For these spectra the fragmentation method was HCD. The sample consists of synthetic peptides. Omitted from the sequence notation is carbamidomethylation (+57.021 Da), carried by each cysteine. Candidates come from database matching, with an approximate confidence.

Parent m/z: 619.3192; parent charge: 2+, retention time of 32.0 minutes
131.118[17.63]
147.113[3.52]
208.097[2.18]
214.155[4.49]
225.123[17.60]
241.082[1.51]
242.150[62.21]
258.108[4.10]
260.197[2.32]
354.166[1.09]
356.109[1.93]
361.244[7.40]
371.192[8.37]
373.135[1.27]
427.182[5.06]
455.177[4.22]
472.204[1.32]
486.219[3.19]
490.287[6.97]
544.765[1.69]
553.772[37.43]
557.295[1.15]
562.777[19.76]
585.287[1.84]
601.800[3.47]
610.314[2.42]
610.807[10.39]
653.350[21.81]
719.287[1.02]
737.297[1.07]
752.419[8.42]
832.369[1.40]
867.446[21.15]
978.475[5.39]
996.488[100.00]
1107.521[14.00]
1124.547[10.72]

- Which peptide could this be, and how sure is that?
  IQEDVYETLK
Chance of being right: 99%

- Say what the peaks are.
  147.113 (y(1)); 214.155 (a(2)); 225.123 (b(2)-NH3); 242.150 (b(2)); 258.108 (int. QE); 260.197 (y(2)); 354.166 (b(3)-NH3); 361.244 (y(3)); 371.192 (b(3)); 373.135 (int. QED); 472.204 (int. QEDV); 486.219 (b(4)); 490.287 (y(4)); 553.772 (y(9)-H2O²⁺); 557.295 (a(5)); 562.777 (y(9)²⁺); 585.287 (b(5)); 610.314 (precursor-H2O²⁺); 610.807 (precursor-NH3²⁺); 653.350 (y(5)); 752.419 (y(6)); 867.446 (y(7)); 978.475 (y(8)-H2O); 996.488 (y(8)); 1107.521 (y(9)-NH3); 1124.547 (y(9))

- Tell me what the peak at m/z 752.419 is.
  The ion observed at m/z 752.419 is y(6). It represents the last 6 residues (VYETLK), charge 1+.

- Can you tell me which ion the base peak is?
  At m/z 996.488 the ion is y(8), which denotes the last 8 residues (EDVYETLK), charge 1+.

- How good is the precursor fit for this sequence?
  The calculated m/z is 619.3192, so the error is +0.1 ppm.